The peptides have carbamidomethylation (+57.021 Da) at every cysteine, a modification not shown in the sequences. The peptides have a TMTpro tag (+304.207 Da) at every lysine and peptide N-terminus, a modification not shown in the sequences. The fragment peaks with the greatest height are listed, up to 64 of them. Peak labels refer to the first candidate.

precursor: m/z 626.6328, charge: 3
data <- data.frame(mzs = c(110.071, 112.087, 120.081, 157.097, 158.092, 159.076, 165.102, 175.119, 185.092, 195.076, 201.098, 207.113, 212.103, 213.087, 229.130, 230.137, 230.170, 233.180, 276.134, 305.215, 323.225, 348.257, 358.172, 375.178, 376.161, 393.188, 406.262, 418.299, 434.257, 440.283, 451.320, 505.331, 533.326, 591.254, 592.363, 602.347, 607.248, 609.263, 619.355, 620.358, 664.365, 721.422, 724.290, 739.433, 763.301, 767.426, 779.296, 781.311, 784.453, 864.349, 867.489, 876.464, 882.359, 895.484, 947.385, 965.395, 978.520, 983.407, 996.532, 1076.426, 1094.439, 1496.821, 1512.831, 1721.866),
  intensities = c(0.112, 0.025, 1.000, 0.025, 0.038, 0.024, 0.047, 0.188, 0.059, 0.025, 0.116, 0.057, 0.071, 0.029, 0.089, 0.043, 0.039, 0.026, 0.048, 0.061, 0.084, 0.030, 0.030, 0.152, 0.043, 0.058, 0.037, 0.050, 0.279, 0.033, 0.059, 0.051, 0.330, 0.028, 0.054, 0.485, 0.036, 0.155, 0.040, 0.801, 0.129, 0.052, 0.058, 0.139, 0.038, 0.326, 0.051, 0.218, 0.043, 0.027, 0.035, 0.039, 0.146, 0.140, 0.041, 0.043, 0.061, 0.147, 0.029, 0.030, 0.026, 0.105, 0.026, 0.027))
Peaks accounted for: 175.119 y1, 393.188 y2, 609.263 y4, 724.290 y5, 781.311 y6, 882.359 y7, 983.407 y8, 434.257 b1, 533.326 b2, 620.358 b3, 767.426 b4, 895.484 b5, 996.532 b6, 158.092 y1-NH3, 375.178 y2-H2O, 376.161 y2-NH3, 591.254 y4-H2O, 763.301 y6-H2O, 864.349 y7-H2O, 965.395 y8-H2O, 1094.439 y9-NH3, 602.347 b3-H2O, 978.520 b6-H2O, 406.262 a1, 505.331 a2, 592.363 a3, 739.433 a4, 867.489 a5, 159.076 int(TG), 276.134 int(FQ), 112.087 Imm-R-NH3, 120.081 Imm-F, 305.215 tag ion
ID: EVSFQTTGDSEW[Dioxidation]R
Match confidence: 90%
Theoretical neutral mass: 1876.8764 Da
Source protein: Complement component 1 Q subcomponent-binding protein, mitochondrial (C1qbp, O35796)
Taxon: Rattus norvegicus
Measured neutral mass: 1876.877 Da
Residues whose order the peaks leave open: S10-E11

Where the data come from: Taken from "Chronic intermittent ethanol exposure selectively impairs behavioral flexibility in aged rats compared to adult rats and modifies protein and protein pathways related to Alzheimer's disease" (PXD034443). Organism(s): Rattus norvegicus. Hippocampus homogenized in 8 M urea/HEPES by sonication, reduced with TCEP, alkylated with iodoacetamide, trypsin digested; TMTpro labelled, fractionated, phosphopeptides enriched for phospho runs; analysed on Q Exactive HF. Sample conditions: material: hippocampus; time: aged (70 weeks old at start); tmt mix: ethanol gavage and water gavage rats; fraction: 15. Protease for the digest: trypsin. Acquisition was done on Q Exactive HF.